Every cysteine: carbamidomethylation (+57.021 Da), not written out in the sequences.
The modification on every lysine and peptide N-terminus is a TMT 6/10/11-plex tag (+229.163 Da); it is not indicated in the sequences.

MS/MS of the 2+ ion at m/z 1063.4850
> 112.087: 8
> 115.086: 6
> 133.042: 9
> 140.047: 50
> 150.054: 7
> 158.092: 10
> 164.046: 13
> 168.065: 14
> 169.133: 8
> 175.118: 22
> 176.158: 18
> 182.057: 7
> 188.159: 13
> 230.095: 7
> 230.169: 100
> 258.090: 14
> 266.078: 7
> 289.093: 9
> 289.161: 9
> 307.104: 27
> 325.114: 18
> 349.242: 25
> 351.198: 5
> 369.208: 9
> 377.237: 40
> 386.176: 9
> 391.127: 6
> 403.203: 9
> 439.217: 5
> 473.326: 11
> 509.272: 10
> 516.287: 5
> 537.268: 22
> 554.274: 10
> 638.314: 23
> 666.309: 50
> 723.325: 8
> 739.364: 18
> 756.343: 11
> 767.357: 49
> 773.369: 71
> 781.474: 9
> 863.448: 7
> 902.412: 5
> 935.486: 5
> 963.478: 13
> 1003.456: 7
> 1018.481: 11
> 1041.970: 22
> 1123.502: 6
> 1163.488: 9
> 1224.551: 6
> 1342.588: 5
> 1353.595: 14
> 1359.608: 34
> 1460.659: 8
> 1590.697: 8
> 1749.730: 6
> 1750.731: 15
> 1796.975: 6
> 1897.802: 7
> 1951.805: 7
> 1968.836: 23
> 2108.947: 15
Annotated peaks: 175.12 (y1 +R), 289.16 (y3 +GG), 403.20 (y4 +N), 516.29 (y5 +L), 773.37 (y7 +PC), 902.41 (y8 +E), 1003.46 (y9 +T), 1163.49 (y10 +C), 1359.61 (y12 +PV), 1460.66 (y13 +T), 1749.73 (y15 +CE), 377.24 (b1 +F), 537.27 (b2 +C), 666.31 (b3 +E), 767.36 (b4 +T), 963.48 (b6 +PV), 1123.50 (b7 +C), 1224.55 (b8 +T), 1353.60 (b9 +E), 158.09 (y1-NH3), 386.18 (y4-NH3), 756.34 (y7-NH3), 1342.59 (y12-NH3), 349.24 (a1), 509.27 (a2), 638.31 (a3), 739.36 (a4), 935.49 (a6), 230.10 (internal PC-CO), 258.09 (internal PC), 391.13 (internal CET), 112.09 (imm. R-NH3), 133.04 (imm. C(cam)), 230.17 (tag ion)
Leading candidate: FCETPVCTEPCLNGGR
P(correct): 99%
Modifications: only the fixed ones; Elemental formula: C85[13C]4H141N24[15N]O29S3; Theoretical neutral mass: 2124.9594 Da; Error: -1.8 ppm; From protein: EGF-like domain-containing protein (NEMVEDRAFT_v1g24372, A7SBY7); Location: 90-105; Species: Nematostella vectensis; Order not fixed by the main ion series: P5-V6, P10-C11

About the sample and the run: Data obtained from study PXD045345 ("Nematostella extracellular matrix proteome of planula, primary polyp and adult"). The sample was sourced from Nematostella vectensis. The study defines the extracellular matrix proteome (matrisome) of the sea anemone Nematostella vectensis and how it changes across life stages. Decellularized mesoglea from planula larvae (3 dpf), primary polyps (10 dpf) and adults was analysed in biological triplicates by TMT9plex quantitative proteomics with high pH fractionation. Sample conditions: material: decellularized mesoglea (extracellular matrix). Enzymatic digestion was performed using trypsin. Instrument | Q Exactive.